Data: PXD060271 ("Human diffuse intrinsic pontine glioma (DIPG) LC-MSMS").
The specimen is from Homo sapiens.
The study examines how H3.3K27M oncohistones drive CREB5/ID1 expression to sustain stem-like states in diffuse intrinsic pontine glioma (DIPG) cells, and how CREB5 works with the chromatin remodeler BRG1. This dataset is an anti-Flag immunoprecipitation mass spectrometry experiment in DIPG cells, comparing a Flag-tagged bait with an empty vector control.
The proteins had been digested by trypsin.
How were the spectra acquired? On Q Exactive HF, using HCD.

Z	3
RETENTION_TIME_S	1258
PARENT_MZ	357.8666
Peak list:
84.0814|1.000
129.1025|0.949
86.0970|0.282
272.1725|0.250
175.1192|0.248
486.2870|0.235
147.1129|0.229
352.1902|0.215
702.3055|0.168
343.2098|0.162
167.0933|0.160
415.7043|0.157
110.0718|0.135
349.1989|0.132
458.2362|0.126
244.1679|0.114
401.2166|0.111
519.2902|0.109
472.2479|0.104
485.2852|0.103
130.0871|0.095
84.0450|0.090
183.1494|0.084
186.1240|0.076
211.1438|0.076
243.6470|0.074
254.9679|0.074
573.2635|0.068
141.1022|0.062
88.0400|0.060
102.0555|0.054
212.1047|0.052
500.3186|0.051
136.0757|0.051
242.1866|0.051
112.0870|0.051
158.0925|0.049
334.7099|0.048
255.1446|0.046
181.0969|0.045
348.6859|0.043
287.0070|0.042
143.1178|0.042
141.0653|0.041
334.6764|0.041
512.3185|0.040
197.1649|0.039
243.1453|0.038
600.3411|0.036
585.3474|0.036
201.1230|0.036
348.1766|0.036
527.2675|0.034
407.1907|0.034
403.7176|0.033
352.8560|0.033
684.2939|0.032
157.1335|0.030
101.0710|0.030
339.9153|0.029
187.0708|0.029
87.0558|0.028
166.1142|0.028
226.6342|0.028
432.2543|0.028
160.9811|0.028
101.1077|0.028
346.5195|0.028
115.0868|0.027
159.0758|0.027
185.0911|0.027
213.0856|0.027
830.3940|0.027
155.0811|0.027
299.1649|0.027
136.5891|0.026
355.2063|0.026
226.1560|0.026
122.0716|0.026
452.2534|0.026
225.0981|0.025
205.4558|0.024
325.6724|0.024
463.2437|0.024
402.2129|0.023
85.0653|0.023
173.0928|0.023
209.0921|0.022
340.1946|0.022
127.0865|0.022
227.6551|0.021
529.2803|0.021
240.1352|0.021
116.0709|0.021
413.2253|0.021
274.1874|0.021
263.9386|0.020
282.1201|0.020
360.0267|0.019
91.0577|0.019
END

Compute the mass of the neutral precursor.
Taking the proton mass 1.00728 off the m/z and then multiplying by 3 gives 1070.578 Da.

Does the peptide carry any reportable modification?
No modification to report.

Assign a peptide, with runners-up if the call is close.
#1 KIKEDDAPR [very strong]

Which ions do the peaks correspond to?
84.0450: imm. E-18
84.0814: imm. K-17
86.0970: imm. L/I
88.0400: imm. D
101.1077: a1
102.0555: imm. E
112.0870: imm. R-17
136.5891: y2(2+)
158.0925: y1-17
175.1192: y1
242.1866: b2
255.1446: y2-17
272.1725: y2
299.1649: b5-17(2+)
343.2098: y3
352.1902: p-17(3+)
407.1907: y7-17(2+)
415.7043: y7(2+)
458.2362: y4
463.2437: y8-18(2+)
472.2479: y8(2+)
573.2635: y5
684.2939: y6-18
702.3055: y6
830.3940: y7

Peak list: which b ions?
b2.

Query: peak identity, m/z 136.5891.
m/z 136.5891 represents y2(2+), namely the last 2 residues (PR), charge 2+.

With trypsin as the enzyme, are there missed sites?
missed=2; after K1 and K3.